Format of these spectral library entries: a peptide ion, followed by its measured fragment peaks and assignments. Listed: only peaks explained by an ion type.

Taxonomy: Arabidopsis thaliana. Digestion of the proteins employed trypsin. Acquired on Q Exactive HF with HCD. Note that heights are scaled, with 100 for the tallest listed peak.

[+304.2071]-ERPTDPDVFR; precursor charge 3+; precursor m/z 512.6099
[102.055, 3.60] [immonium E]
[112.087, 13.29] [immonium R-NH3]
[120.081, 20.83] [immonium F]
[157.108, 4.05] [y1-H2O]
[158.092, 9.74] [y1-NH3]
[175.119, 100.00] [y1]
[295.683, 3.44] [b2++]
[305.160, 6.93] [y2-NH3]
[305.214, 8.03] [tag ion]
[312.155, 4.62] [int(PDV)]
[322.188, 3.34] [y2]
[355.208, 5.50] [int(RPT)]
[421.256, 30.94] [y3]
[434.255, 10.84] [b1]
[452.244, 22.31] [b5++]
[558.286, 17.27] [b7++]
[573.333, 8.44] [b2-NH3]
[616.311, 3.17] [y5-NH3]
[633.335, 56.20] [y5]
[748.367, 11.87] [y6]
[946.460, 7.24] [y8]
Reliability: very high

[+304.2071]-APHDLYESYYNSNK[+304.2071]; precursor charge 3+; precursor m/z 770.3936
[110.072, 7.81] [immonium H]
[136.076, 16.06] [immonium Y]
[235.119, 2.85] [int(PH)]
[278.113, 1.42] [int(YN)]
[293.113, 2.44] [int(YE)]
[305.214, 8.68] [tag ion]
[305.685, 13.05] [b3++]
[348.257, 2.50] [a1]
[350.146, 4.37] [int(PHD)]
[362.135, 2.65] [int(YES-H2O)]
[363.199, 100.00] [b4++]
[376.252, 22.67] [b1]
[380.145, 2.58] [int(YES)]
[419.741, 38.50] [b5++]
[451.320, 12.22] [y1]
[463.231, 1.45] [int(PHDL)]
[473.305, 5.97] [b2]
[501.273, 10.77] [b6++]
[548.336, 1.57] [y2-NH3]
[565.363, 8.75] [y2]
[565.794, 12.07] [b7++]
[582.368, 1.73] [a3]
[600.305, 17.07] [b8-H2O++]
[609.310, 7.52] [b8++]
[610.363, 5.03] [b3]
[626.293, 1.17] [int(PHDLY)]
[652.395, 12.92] [y3]
[681.837, 1.57] [b9-H2O++]
[725.390, 9.70] [b4]
[749.412, 3.35] [y4-NH3]
[766.438, 9.48] [y4]
[838.474, 4.18] [b5]
[912.476, 2.00] [y5-NH3]
[929.500, 6.00] [y5]
Reliability: very high

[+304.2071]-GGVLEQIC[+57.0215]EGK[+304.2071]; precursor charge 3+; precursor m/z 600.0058
[101.071, 19.80] [immonium Q]
[102.055, 32.06] [immonium E]
[240.098, 16.81] [int(EQ-H2O)]
[243.134, 12.38] [int(LE)]
[258.109, 5.72] [int(EQ)]
[262.086, 8.97] [int(C[+57.0215]E-CO)]
[290.080, 8.00] [int(C[+57.0215]E)]
[305.214, 14.89] [tag ion]
[362.236, 5.02] [b1]
[390.206, 4.37] [y4-H2O++]
[419.257, 20.64] [b2]
[451.320, 30.35] [y1]
[490.331, 23.08] [a3]
[508.342, 65.09] [y2]
[518.326, 100.00] [b3]
[603.415, 5.34] [a4]
[619.373, 9.27] [y3-H2O]
[631.410, 78.22] [b4]
[637.384, 31.45] [y3]
[732.458, 8.18] [a5]
[760.454, 55.37] [b5]
[797.415, 29.03] [y4]
[860.515, 5.08] [a6]
[888.511, 36.57] [b6]
Reliability: very high

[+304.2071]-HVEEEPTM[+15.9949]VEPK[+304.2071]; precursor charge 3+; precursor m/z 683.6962
[274.690, 4.92] [y2++]
[305.215, 11.82] [tag ion]
[335.695, 6.62] [b3++]
[346.143, 5.26] [int(PTM[+15.9949])]
[400.218, 8.05] [b4++]
[414.277, 4.43] [a1]
[442.273, 16.75] [b1]
[451.320, 29.72] [y1]
[464.739, 13.94] [b5++]
[513.262, 5.37] [b6++]
[541.343, 6.70] [b2]
[548.373, 51.96] [y2]
[554.784, 11.65] [b7-H2O++]
[659.406, 7.07] [y3-H2O]
[670.384, 10.40] [b3]
[677.413, 4.72] [y3]
[799.428, 9.49] [b4]
[928.468, 20.13] [b5]
[1209.604, 51.31] [b8-CH4SO]
[1210.606, 75.07] [b8-CH4SO 13C]
[1211.609, 100.00] [b8-CH4SO 13C2]
Reliability: very high

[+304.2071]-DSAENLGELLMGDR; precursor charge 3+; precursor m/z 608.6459
[102.055, 39.05] [immonium E]
[112.087, 7.73] [immonium R-NH3]
[158.092, 20.68] [y1-NH3]
[159.076, 5.17] [int(SA)]
[175.119, 72.67] [y1]
[187.071, 14.24] [int(GE)]
[199.180, 6.87] [int(LL-CO)]
[200.140, 10.54] [int(NL-CO)]
[215.138, 5.84] [int(EL-CO)]
[226.082, 14.86] [int(EN-H2O)]
[227.175, 9.80] [int(LL)]
[228.134, 7.48] [int(NL)]
[243.134, 9.14] [int(EL)]
[244.093, 7.90] [int(EN)]
[273.119, 7.70] [y2-NH3]
[290.145, 4.98] [y2]
[300.154, 23.66] [int(LGE)]
[305.213, 10.06] [tag ion]
[330.141, 14.34] [y3-NH3]
[347.167, 28.02] [y3]
[413.238, 7.98] [int(LGEL)]
[420.241, 24.26] [b1]
[461.181, 14.15] [y4-NH3]
[478.207, 57.96] [y4]
[489.265, 12.29] [b2-H2O]
[507.272, 37.13] [b2]
[550.316, 16.58] [a3]
[560.300, 12.16] [b3-H2O]
[578.310, 73.60] [b3]
[591.292, 59.33] [y5]
[679.357, 14.03] [a4]
[704.375, 42.62] [y6]
[707.352, 86.77] [b4]
[793.398, 13.04] [a5]
[803.386, 5.91] [b5-H2O]
[821.395, 100.00] [b5]
[833.414, 21.10] [y7]
[890.439, 89.46] [y8]
[1120.541, 10.59] [b8]
Reliability: high